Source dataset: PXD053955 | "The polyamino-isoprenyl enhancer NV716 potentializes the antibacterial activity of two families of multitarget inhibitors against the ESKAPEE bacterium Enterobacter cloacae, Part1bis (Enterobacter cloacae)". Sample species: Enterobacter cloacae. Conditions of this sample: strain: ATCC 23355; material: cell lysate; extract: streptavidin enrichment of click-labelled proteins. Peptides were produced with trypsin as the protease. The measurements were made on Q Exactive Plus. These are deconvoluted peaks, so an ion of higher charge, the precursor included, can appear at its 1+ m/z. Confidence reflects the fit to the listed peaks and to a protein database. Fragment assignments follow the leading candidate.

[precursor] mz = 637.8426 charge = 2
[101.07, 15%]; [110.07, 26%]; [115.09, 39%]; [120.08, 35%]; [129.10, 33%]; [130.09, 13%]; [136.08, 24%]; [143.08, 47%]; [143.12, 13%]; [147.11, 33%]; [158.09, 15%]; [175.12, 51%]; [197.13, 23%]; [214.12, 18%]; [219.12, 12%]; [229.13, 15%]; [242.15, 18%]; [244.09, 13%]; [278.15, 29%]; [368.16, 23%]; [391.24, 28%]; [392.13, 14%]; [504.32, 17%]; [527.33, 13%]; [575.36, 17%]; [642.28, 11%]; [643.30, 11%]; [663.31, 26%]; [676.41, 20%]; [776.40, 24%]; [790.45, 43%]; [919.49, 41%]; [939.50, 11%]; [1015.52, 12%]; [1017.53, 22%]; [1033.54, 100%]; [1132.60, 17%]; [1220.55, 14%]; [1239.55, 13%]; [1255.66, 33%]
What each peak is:
a(2) 115.09
y(1)-H2O 129.10
y(1)-NH3 130.09
b(2) 143.08
y(1) 147.11
VN internal 214.12
b(3) 242.15
NE internal 244.09
y(2) 278.15
y(3) 391.24
y(4) 504.32
y(5) 575.36
y(6) 676.41
y(7) 790.45
y(8) 919.49
y(9) 1033.54
y(10) 1132.60
Match: AAVNENTALLMK
Match probability: 99%
Modifications: none; Molecular formula: C54H95N15O18S; Mass error: +0.5 ppm; Intensity explained: 54%; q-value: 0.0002; Species: Enterobacter cloacae; Observed mass: 1273.671 Da; Order not fixed by the main ion series: none